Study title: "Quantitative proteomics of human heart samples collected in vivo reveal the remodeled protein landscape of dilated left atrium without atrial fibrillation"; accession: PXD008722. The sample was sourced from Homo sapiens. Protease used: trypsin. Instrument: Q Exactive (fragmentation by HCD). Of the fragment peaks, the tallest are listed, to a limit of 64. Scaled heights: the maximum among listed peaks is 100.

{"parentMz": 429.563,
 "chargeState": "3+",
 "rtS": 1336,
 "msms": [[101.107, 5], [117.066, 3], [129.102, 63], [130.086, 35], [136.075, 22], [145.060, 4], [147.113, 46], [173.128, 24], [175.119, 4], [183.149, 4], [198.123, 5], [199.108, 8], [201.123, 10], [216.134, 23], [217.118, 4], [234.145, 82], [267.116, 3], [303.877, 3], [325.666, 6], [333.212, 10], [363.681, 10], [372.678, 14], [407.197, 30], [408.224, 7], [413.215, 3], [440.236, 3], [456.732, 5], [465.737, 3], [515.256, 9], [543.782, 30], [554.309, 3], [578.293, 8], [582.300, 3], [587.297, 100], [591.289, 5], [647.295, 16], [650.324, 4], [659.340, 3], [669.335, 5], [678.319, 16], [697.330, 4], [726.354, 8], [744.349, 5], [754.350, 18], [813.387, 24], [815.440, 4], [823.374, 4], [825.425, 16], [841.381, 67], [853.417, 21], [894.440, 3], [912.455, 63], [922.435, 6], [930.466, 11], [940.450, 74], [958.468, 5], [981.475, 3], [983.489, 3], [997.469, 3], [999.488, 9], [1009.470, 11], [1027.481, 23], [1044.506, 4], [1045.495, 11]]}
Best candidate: ISGVDRYYVSK
How sure: 0.99
Theoretical neutral mass: 1285.6667 Da | Intensity explained: 55% | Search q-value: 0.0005 | Protein match: NADH dehydrogenase [ubiquinone] 1 alpha subcomplex subunit 1 (NDUFA1, O15239) | Stretches of unproven order: G3-V4
Annotated peaks: 147.11 y1+, 234.15 y2+, 333.21 y3+, 659.34 y5+, 815.44 y6+, 408.22 y6++, 930.47 y7+, 465.74 y7++, 543.78 y9++, 587.30 y10++, 201.12 b2+, 129.10 y1-H2O+, 130.09 y1-NH3+, 216.13 y2-H2O+, 217.12 y2-NH3+, 912.46 y7-H2O+, 456.73 y7-H2O++, 578.29 y10-H2O++, 173.13 a2+, 117.07 int(SG-CO), 145.06 int(SG), 582.30 int(RYYV), 101.11 imm(K), 136.08 imm(Y)